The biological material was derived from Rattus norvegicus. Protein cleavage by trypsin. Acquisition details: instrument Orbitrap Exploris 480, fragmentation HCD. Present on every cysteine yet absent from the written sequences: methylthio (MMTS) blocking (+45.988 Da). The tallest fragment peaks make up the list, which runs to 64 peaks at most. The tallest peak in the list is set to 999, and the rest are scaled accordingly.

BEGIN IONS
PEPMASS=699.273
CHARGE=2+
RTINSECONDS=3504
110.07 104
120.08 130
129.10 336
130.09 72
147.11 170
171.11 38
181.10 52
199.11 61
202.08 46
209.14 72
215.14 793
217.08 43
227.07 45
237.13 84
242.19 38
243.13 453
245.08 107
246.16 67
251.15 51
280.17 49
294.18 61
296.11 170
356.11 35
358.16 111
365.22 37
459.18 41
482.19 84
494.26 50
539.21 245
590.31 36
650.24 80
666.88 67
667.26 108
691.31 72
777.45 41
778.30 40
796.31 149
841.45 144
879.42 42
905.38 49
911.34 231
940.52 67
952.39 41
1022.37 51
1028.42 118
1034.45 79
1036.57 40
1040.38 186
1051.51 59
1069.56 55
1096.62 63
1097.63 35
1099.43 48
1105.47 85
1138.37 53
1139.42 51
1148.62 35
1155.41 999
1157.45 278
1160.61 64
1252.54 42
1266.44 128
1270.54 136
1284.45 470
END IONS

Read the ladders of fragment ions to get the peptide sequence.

The precursor at m/z 699.273, charge 2+, has a neutral mass of 1396.531 Da.

The y series is read from the C-terminus and starts from water plus a proton (19.018):
y1 147.11: +128.09 = K
y2 296.11: +149.00 = C(+45.99)
y3 482.19: +186.08 = W
y4 539.21: +57.02 = G
y6 796.31: +257.10 = a gap consistent with A + W, or E + Q
y7 911.34: +115.03 = D
y8 1040.38: +129.04 = E
y9 1155.41: +115.03 = D
y10 1284.45: +129.04 = E
Interval from the last y ion to the full peptide (MH+): 113.09 = L/I

Series: b; read from: N-terminus; start: a proton (1.007):
b2 243.13: +242.12 = a gap consistent with E + L/I, or K + N
b3 358.16: +115.03 = D

Sequence with mass gaps: LEDED[257.10]GWCK. Each L may be isoleucine.

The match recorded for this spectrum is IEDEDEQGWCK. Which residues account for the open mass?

Gap 257.10 -> EQ (257.101)
The peptide's calculated mass is 1396.528 Da.

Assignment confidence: 99%
Fragment ions: 1155.41 = y9; 215.14 = a2; 1284.45 = y10; 243.13 = b2; 129.10 = y1-H2O; 539.21 = y4; 911.34 = y7; 1040.38 = y8; 147.11 = y1; 296.11 = y2; 796.31 = y6; 1266.44 = y10-H2O; 358.16 = b3; 245.08 = internal ED; 482.19 = y3; 650.24 = y5-NH3; 130.09 = y1-NH3; 1022.37 = y8-H2O; 227.07 = internal ED-H2O; 217.08 = internal ED-CO; 778.30 = y6-H2O